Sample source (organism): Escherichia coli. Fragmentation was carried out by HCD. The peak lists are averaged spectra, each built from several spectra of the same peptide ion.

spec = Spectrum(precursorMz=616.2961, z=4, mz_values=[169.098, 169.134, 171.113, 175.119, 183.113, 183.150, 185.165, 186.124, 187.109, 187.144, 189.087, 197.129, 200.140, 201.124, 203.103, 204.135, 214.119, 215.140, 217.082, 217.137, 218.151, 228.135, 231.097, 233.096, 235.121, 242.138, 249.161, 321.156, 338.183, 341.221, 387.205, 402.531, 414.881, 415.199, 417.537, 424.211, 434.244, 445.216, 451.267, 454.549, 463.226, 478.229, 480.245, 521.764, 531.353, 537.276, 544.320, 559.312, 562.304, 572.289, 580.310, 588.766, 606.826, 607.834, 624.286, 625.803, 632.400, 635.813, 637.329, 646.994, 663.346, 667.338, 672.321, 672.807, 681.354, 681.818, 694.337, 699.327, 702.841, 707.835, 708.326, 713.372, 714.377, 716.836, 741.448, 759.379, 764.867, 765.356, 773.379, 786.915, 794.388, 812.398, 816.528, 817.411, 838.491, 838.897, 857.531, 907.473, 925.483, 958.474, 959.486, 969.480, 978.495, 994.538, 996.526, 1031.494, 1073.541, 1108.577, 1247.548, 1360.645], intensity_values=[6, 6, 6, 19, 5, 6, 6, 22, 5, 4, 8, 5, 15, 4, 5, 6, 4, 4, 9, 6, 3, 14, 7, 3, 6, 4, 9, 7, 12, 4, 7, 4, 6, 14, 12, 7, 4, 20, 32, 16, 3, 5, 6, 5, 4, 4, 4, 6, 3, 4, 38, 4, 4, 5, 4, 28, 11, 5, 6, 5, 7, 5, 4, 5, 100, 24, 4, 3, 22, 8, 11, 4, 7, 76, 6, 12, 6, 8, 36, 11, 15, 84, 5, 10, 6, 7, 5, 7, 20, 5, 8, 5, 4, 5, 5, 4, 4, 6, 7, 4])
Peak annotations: 175.119 y1 +R; 338.183 y2 +Y; 451.267 y3 +L; 580.310 y4 +E; 681.354 y5 +T; 812.398 y6 +M; 925.483 y7 +L; 996.526 y8 +A; 794.388 y12 2+; 186.124 b2 +GK; 1031.494 b9; 321.156 y2-NH3; 434.244 y3-NH3; 562.304 y4-H2O; 663.346 y5-H2O; 907.473 y7-H2O; 707.835 y11-NH3 2+; 169.098 b2-NH3; 708.326 y11-NH3 2+ isotope
Peptide candidates:
1) GKSEGEVM(cam)RFC(cam)QALMTELYR [favoured, 70%]
2) GKSEGE(cam)VMRFC(cam)QALMTELYR [outside chance, 10%]
3) GKSE(cam)GEVMRFC(cam)QALMTELYR [outside chance, 10%]
Localization is not certain.
From protein: NADP-specific glutamate dehydrogenase (gdhA, P00370); Location: 137-156; Protein's organism: Escherichia coli